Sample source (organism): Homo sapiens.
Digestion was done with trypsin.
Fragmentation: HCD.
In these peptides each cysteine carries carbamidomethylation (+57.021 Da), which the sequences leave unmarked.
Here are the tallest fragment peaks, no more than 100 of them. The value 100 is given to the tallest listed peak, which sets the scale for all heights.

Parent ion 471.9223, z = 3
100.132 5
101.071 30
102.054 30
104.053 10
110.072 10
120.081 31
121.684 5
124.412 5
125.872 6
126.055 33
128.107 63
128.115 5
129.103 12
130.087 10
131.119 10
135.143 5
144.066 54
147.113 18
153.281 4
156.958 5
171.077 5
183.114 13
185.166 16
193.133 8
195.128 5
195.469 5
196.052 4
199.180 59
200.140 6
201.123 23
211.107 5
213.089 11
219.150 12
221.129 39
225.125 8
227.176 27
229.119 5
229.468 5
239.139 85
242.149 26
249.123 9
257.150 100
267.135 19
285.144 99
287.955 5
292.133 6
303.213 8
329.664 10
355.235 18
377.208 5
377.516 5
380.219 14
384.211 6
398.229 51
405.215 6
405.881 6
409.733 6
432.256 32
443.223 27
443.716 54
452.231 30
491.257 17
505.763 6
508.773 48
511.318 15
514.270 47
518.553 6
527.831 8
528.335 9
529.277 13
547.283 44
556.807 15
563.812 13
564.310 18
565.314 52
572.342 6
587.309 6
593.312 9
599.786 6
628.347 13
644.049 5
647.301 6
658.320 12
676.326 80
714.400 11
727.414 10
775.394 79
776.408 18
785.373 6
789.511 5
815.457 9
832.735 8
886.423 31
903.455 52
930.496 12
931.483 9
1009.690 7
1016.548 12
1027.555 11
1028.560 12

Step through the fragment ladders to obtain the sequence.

The precursor, m/z 471.9223 with charge state 3+, has neutral mass 1412.745 Da.

Stepping through the y ions from the C-terminus, beginning from water plus a proton (19.018):
y1 147.113: +128.095 = K
y2 303.213: +156.100 = R
y3 432.256: +129.043 = E
y4 547.283: +115.027 = D
y5 676.326: +129.043 = E
y6 775.394: +99.068 = V
y7 903.455: +128.061 = Q
Remainder from the last y ion to MH+: 510.30 = an unresolved gap

From the N-terminus, the b series, with one proton (1.007) as its origin:
b2 285.144: +284.137 = a mass that would fit F + H
b3 398.229: +113.085 = L/I
b4 511.318: +113.089 = L/I

Putting the steps together: [gap 284.137]LLQVEDERK. This is not a full sequence. Leu and Ile weigh the same, so both are written L.

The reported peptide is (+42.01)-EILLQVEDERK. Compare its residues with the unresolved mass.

Gap 284.137 -> (+42.01)-EI (284.137)
Total: 1412.751 Da calculated, 1412.745 Da from the precursor.

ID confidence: almost certain, 99%
What each peak is: Q immonium = 101.071, E immonium = 102.054, y1-H2O = 129.103, y1-NH3 = 130.087, a1 = 144.066, y1 = 147.113, int. IL-CO = 199.180, int. VE-CO = 201.123, int. VE-H2O = 211.107, int. IL = 227.176, int. VE = 229.119, int. LQ = 242.149, a2 = 257.150, b2-H2O = 267.135, b2 = 285.144, y2 = 303.213, y5-H2O²⁺ = 329.664, int. LLQ = 355.235, b3-H2O = 380.219, b3 = 398.229, y3 = 432.256, y7-H2O²⁺ = 443.223, y7-NH3²⁺ = 443.716, y7²⁺ = 452.231, y8²⁺ = 508.773, b4 = 511.318, y4-H2O = 529.277, y4 = 547.283, y9²⁺ = 565.314, y5-H2O = 658.320, y5 = 676.326, y6 = 775.394, y7-NH3 = 886.423, y7 = 903.455